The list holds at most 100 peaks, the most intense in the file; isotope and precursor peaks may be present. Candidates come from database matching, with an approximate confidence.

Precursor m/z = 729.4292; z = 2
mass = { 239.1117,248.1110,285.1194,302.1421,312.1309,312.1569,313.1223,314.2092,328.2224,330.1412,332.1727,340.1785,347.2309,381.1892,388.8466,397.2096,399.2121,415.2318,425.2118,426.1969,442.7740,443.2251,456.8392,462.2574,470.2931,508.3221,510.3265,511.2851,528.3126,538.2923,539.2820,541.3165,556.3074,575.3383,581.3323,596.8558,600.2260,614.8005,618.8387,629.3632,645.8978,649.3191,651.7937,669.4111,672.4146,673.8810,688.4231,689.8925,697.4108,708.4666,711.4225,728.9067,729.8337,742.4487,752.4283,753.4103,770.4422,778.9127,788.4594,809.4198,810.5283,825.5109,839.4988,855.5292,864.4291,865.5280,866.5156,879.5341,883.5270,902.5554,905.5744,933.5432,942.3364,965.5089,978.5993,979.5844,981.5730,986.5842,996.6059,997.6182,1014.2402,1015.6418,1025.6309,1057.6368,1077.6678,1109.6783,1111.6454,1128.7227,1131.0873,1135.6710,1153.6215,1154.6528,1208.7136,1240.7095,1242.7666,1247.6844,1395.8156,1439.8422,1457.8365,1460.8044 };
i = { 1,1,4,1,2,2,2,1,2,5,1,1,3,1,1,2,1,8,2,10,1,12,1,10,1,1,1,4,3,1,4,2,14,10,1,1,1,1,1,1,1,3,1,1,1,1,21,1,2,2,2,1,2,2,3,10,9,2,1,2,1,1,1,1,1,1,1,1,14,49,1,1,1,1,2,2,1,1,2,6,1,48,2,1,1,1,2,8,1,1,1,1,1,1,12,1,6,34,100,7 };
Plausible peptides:
- GGTNIIK(+86.04)LIDTVK | very likely
Modifications: hydroxyisobutyrylation on K7; Elemental formula: C65H116N16O21; Theoretical neutral mass: 1456.8501 Da; Precursor error: -4.3 ppm; Intensity explained: 55%; Bonds covered: 9 of 12; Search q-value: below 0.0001; Taxon: Mus musculus
Fragment matches:
- y3, 347.2309
- y4, 462.2574
- y5, 575.3383
- y6, 688.4231
- y7, 902.5554
- y8, 1015.6418
- y8²⁺, 508.3221
- y9, 1128.7227
- y10, 1242.7666
- y11²⁺, 672.4146
- b4, 330.1412
- b5, 443.2251
- b6, 556.3074
- b7, 770.4422
- b8, 883.5270
- b9, 996.6059
- b10, 1111.6454
- y7-H2O²⁺, 442.7740
- y8-H2O, 997.6182
- b4-H2O, 312.1309
- b5-H2O, 425.2118
- b5-NH3, 426.1969
- b6-H2O, 538.2923
- b6-NH3, 539.2820
- b7-H2O, 752.4283
- b7-NH3, 753.4103
- b9-H2O, 978.5993
- b9-NH3, 979.5844
- a5, 415.2318
- a6, 528.3126
- a7, 742.4487
- a8, 855.5292
- internal-IK(+86.04), 328.2224

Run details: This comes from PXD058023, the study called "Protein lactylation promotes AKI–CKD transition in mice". The biological source of the sample is Mus musculus. Recorded for this sample: material: kidney. Enzyme: trypsin. The data come from timsTOF Pro. Fragment peaks have been charge-reduced to 1+ wherever their charge could be determined.